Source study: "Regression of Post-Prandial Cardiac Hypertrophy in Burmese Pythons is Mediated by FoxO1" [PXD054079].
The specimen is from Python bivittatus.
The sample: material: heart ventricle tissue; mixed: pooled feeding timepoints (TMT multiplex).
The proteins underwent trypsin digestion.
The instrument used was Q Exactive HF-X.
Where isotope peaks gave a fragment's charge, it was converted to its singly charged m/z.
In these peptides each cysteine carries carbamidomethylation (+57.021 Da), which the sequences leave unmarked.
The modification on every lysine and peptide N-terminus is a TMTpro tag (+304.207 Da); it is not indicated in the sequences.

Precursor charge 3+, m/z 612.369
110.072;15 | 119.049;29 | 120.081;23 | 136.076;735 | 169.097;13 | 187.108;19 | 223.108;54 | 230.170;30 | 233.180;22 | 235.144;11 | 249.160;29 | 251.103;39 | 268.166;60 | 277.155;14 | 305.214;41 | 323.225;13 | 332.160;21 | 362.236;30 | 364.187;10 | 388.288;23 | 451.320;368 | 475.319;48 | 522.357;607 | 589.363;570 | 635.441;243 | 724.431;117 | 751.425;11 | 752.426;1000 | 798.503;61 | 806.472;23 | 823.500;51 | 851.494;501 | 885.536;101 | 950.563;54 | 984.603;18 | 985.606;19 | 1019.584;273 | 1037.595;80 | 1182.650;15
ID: GLNYVVSYLAK - firm, 99%
Intensity explained: 95%
Bonds covered: 10 of 10
Taxon: Python bivittatus
Precursor neutral mass: 1834.085 Da
Identified fragments:
136.076	imm. Y
169.097	internal VS-H2O
187.108	internal VS
223.108	internal SY-CO
249.160	internal YL-CO
251.103	internal SY
277.155	internal YL
305.214	intact tag
362.236	b1
364.187	internal SYL
451.320	y1
475.319	b2
522.357	y2
589.363	b3
635.441	y3
724.431	a4
752.426	b4
798.503	y4
823.500	a5
851.494	b5
885.536	y5
950.563	b6
984.603	y6
985.606	y6 isotope
1019.584	b7-H2O
1037.595	b7
1182.650	b8-H2O